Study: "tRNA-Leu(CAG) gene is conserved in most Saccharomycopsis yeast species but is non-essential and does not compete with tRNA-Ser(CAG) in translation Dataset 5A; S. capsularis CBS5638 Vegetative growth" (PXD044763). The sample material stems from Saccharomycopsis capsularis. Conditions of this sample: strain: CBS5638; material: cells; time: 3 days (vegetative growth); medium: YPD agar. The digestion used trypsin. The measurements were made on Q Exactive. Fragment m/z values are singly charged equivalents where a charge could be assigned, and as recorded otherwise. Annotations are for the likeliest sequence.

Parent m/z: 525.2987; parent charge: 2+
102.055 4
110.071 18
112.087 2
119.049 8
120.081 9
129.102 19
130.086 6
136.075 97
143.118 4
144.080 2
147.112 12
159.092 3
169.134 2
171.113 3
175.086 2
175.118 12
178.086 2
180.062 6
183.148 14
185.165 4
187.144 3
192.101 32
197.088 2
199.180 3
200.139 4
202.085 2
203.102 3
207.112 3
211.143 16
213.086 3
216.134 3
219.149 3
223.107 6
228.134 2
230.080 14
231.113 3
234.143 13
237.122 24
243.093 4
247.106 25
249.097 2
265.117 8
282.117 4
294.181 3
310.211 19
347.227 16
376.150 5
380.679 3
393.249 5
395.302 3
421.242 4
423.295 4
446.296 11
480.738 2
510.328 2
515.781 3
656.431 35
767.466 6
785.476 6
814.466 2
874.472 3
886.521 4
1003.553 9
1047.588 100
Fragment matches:
102.055 → imm(E)
129.102 → y1-H2O
130.086 → y1-NH3
136.075 → imm(Y)
147.112 → y1
183.148 → PI-CO internal
211.143 → PI internal
216.134 → y2-H2O
234.143 → y2
237.122 → a2
247.106 → b2-H2O
265.117 → b2
310.211 → PIV internal
347.227 → y3
376.150 → b3-H2O
423.295 → PIVL internal
446.296 → y4
510.328 → PIVLS internal
656.431 → y6
767.466 → y7-H2O
785.476 → y7
886.521 → y8
Candidates, best first:
1. YTEPIVLSK	99%
Modified residues: none
Chemical formula: C49H80N10O15
Calculated monoisotopic mass: 1048.5805 Da
Share of listed intensity explained: 53%
Measured neutral mass: 1048.583 Da
Order not fixed by the main ion series: P4-I5